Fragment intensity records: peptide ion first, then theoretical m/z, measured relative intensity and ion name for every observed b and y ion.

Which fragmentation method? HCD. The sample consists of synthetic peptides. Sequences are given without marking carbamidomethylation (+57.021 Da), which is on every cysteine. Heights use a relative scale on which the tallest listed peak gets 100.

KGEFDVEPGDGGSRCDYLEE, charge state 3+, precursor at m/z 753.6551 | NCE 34
MZ=148.060, relInt=100, ann=y1
MZ=186.124, relInt=4, ann=b2
MZ=277.103, relInt=17, ann=y2
MZ=315.166, relInt=12, ann=b3
MZ=390.187, relInt=4, ann=y3
MZ=462.235, relInt=8, ann=b4
MZ=577.262, relInt=30, ann=b5
MZ=676.330, relInt=20, ann=b6
MZ=716.329, relInt=4, ann=b14²⁺
MZ=805.373, relInt=46, ann=b7
MZ=853.857, relInt=70, ann=b16²⁺
MZ=935.389, relInt=45, ann=b17²⁺
MZ=991.931, relInt=21, ann=b18²⁺
MZ=1037.421, relInt=4, ann=y18²⁺
MZ=1056.452, relInt=9, ann=b19²⁺
MZ=1074.474, relInt=9, ann=b10

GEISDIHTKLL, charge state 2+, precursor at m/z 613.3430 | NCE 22
MZ=132.102, relInt=5, ann=y1
MZ=187.071, relInt=13, ann=b2
MZ=245.186, relInt=16, ann=y2
MZ=300.155, relInt=11, ann=b3
MZ=373.281, relInt=6, ann=y3
MZ=387.187, relInt=4, ann=b4
MZ=463.769, relInt=10, ann=y8²⁺
MZ=474.329, relInt=9, ann=y4
MZ=491.254, relInt=22, ann=b9²⁺
MZ=502.214, relInt=6, ann=b5
MZ=520.311, relInt=31, ann=y9²⁺
MZ=547.796, relInt=100, ann=b10²⁺
MZ=584.832, relInt=3, ann=y10²⁺
MZ=611.388, relInt=14, ann=y5
MZ=615.298, relInt=5, ann=b6
MZ=724.472, relInt=7, ann=y6
MZ=752.357, relInt=14, ann=b7
MZ=839.499, relInt=7, ann=y7
MZ=853.405, relInt=8, ann=b8
MZ=926.531, relInt=24, ann=y8
MZ=981.500, relInt=25, ann=b9
MZ=1039.615, relInt=9, ann=y9
MZ=1094.584, relInt=4, ann=b10

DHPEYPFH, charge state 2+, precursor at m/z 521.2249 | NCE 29
MZ=156.077, relInt=36, ann=y1
MZ=253.093, relInt=100, ann=b2
MZ=303.145, relInt=4, ann=y2
MZ=350.146, relInt=2, ann=b3
MZ=395.182, relInt=10, ann=y6²⁺
MZ=400.198, relInt=35, ann=y3
MZ=463.711, relInt=6, ann=y7²⁺
MZ=479.188, relInt=4, ann=b4
MZ=563.261, relInt=15, ann=y4
MZ=642.252, relInt=10, ann=b5
MZ=692.304, relInt=4, ann=y5
MZ=739.305, relInt=2, ann=b6
MZ=789.357, relInt=76, ann=y6
MZ=886.373, relInt=8, ann=b7

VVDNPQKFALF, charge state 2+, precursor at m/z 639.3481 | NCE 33
MZ=166.086, relInt=99, ann=y1
MZ=199.144, relInt=69, ann=b2
MZ=279.170, relInt=61, ann=y2
MZ=314.171, relInt=32, ann=b3
MZ=391.214, relInt=11, ann=b7²⁺
MZ=425.745, relInt=25, ann=y7²⁺
MZ=428.214, relInt=20, ann=b4
MZ=464.748, relInt=6, ann=b8²⁺
MZ=497.276, relInt=5, ann=y4
MZ=500.267, relInt=8, ann=b9²⁺
MZ=525.267, relInt=9, ann=b5
MZ=625.371, relInt=26, ann=y5
MZ=653.325, relInt=16, ann=b6
MZ=781.420, relInt=24, ann=b7
MZ=850.482, relInt=57, ann=y7
MZ=928.489, relInt=41, ann=b8
MZ=964.525, relInt=8, ann=y8
MZ=999.526, relInt=100, ann=b9
MZ=1079.552, relInt=20, ann=y9
MZ=1112.610, relInt=13, ann=b10

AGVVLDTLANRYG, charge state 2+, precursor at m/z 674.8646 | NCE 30
MZ=129.066, relInt=2, ann=b2
MZ=228.134, relInt=100, ann=b3
MZ=239.103, relInt=5, ann=y2
MZ=327.203, relInt=46, ann=b4
MZ=395.204, relInt=7, ann=y3
MZ=440.287, relInt=11, ann=b5
MZ=509.247, relInt=23, ann=y4
MZ=555.314, relInt=4, ann=b6
MZ=555.817, relInt=2, ann=b11²⁺
MZ=580.284, relInt=54, ann=y5
MZ=656.361, relInt=5, ann=b7
MZ=693.368, relInt=27, ann=y6
MZ=769.445, relInt=1, ann=b8
MZ=794.416, relInt=51, ann=y7
MZ=909.442, relInt=98, ann=y8
MZ=1022.527, relInt=87, ann=y9
MZ=1110.627, relInt=4, ann=b11
MZ=1121.595, relInt=24, ann=y10

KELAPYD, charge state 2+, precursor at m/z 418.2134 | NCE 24
MZ=134.045, relInt=88, ann=y1
MZ=258.145, relInt=7, ann=b2
MZ=270.163, relInt=15, ann=b5²⁺
MZ=297.108, relInt=22, ann=y2
MZ=371.229, relInt=14, ann=b3
MZ=394.161, relInt=38, ann=y3
MZ=442.266, relInt=100, ann=b4
MZ=465.198, relInt=11, ann=y4
MZ=539.319, relInt=83, ann=b5
MZ=702.382, relInt=73, ann=b6

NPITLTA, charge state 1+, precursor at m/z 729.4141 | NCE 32
MZ=191.103, relInt=16, ann=y2
MZ=212.103, relInt=31, ann=b2
MZ=325.187, relInt=100, ann=b3
MZ=426.235, relInt=40, ann=b4
MZ=539.319, relInt=7, ann=b5
MZ=615.371, relInt=6, ann=y6
MZ=640.366, relInt=5, ann=b6

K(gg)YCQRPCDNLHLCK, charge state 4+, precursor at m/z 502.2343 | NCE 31
MZ=136.074, relInt=28, ann=imm(Y)
MZ=147.113, relInt=19, ann=y1
MZ=279.147, relInt=30, ann=y4²⁺
MZ=307.143, relInt=36, ann=y2
MZ=335.689, relInt=9, ann=y5²⁺
MZ=392.710, relInt=14, ann=y6²⁺
MZ=406.208, relInt=3, ann=b2
MZ=420.228, relInt=45, ann=y3
MZ=425.703, relInt=3, ann=b5²⁺
MZ=438.213, relInt=6, ann=y10³⁺
MZ=474.229, relInt=52, ann=b6²⁺
MZ=480.899, relInt=11, ann=y11³⁺
MZ=529.570, relInt=5, ann=b11³⁺
MZ=530.239, relInt=5, ann=y8²⁺
MZ=534.243, relInt=100, ann=y12³⁺
MZ=557.286, relInt=41, ann=y4
MZ=567.265, relInt=3, ann=b12³⁺
MZ=578.766, relInt=18, ann=y9²⁺
MZ=588.597, relInt=97, ann=y13³⁺
MZ=611.758, relInt=14, ann=b8²⁺
MZ=656.816, relInt=12, ann=y10²⁺
MZ=668.780, relInt=19, ann=b9²⁺
MZ=670.370, relInt=4, ann=y5
MZ=720.845, relInt=21, ann=y11²⁺
MZ=725.322, relInt=8, ann=b10²⁺
MZ=784.413, relInt=5, ann=y6
MZ=793.851, relInt=8, ann=b11²⁺
MZ=800.861, relInt=43, ann=y12²⁺
MZ=850.399, relInt=3, ann=b5
MZ=882.392, relInt=25, ann=y13²⁺

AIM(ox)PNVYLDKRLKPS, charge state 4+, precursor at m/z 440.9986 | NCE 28
MZ=106.050, relInt=1, ann=y1
MZ=185.128, relInt=20, ann=b2
MZ=203.103, relInt=39, ann=y2
MZ=243.497, relInt=3, ann=y6³⁺
MZ=319.534, relInt=2, ann=y8³⁺
MZ=331.198, relInt=1, ann=y3
MZ=332.164, relInt=37, ann=b3
MZ=364.742, relInt=100, ann=y6²⁺
MZ=373.889, relInt=9, ann=y9³⁺
MZ=406.912, relInt=2, ann=y10³⁺
MZ=422.256, relInt=13, ann=y7²⁺
MZ=429.217, relInt=2, ann=b4
MZ=477.277, relInt=30, ann=y12³⁺
MZ=478.798, relInt=59, ann=y8²⁺
MZ=526.289, relInt=32, ann=y13³⁺
MZ=543.260, relInt=13, ann=b5
MZ=560.330, relInt=89, ann=y9²⁺
MZ=609.864, relInt=15, ann=y10²⁺
MZ=642.328, relInt=11, ann=b6
MZ=666.885, relInt=11, ann=y11²⁺
MZ=715.412, relInt=18, ann=y12²⁺
MZ=728.478, relInt=3, ann=y6
MZ=843.505, relInt=4, ann=y7
MZ=956.589, relInt=1, ann=y8

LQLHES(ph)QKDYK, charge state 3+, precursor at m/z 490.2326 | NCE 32
MZ=147.113, relInt=35, ann=y1
MZ=242.150, relInt=36, ann=b2
MZ=310.176, relInt=100, ann=y2
MZ=355.234, relInt=3, ann=b3
MZ=425.203, relInt=10, ann=y3
MZ=522.747, relInt=7, ann=b8²⁺
MZ=553.298, relInt=6, ann=y4
MZ=557.732, relInt=13, ann=y8²⁺
MZ=580.261, relInt=4, ann=b9²⁺
MZ=614.274, relInt=17, ann=y9²⁺
MZ=681.357, relInt=3, ann=y5
MZ=848.355, relInt=3, ann=y6

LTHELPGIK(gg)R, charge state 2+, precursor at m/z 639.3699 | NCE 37
MZ=175.119, relInt=14, ann=y1
MZ=215.139, relInt=5, ann=b2
MZ=352.198, relInt=20, ann=b3
MZ=417.257, relInt=3, ann=y2
MZ=481.241, relInt=23, ann=b4
MZ=532.304, relInt=10, ann=y8²⁺
MZ=587.362, relInt=5, ann=y4
MZ=594.325, relInt=5, ann=b5
MZ=684.415, relInt=100, ann=y5
MZ=797.499, relInt=43, ann=y6
MZ=926.542, relInt=43, ann=y7
MZ=1063.601, relInt=10, ann=y8